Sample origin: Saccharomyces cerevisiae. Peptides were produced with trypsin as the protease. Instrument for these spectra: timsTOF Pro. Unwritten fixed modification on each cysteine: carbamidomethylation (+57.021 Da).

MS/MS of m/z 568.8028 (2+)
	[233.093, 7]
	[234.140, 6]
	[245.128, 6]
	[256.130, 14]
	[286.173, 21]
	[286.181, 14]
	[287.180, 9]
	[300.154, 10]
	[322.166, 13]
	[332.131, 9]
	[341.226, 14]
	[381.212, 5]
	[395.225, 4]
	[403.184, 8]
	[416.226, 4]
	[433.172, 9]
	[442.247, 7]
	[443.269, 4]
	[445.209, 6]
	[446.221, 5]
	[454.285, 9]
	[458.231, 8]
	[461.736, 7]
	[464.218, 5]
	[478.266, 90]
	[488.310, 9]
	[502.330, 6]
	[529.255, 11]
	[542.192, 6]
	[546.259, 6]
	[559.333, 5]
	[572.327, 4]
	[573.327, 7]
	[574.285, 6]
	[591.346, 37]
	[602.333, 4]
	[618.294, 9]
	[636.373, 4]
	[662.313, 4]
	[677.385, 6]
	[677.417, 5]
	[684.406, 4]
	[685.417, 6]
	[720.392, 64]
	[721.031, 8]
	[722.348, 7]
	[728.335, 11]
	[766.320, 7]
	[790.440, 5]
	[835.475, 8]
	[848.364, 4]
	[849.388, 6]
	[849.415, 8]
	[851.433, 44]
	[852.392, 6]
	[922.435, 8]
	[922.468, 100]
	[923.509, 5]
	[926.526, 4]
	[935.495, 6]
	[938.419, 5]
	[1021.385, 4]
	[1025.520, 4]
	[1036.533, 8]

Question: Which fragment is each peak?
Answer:
922.468 → y8
478.266 → y4
720.392 → y6
851.433 → y7
591.346 → y5
286.173 → b3
461.736 → y8²⁺
546.259 → b5
245.128 → internal PF
445.209 → internal LAME
234.140 → y2
381.212 → y3

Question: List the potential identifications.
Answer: TLAMEIPFSK
Probability: 99%

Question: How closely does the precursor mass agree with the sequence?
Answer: That is an error of -3.2 ppm, since the calculated m/z is 568.8046.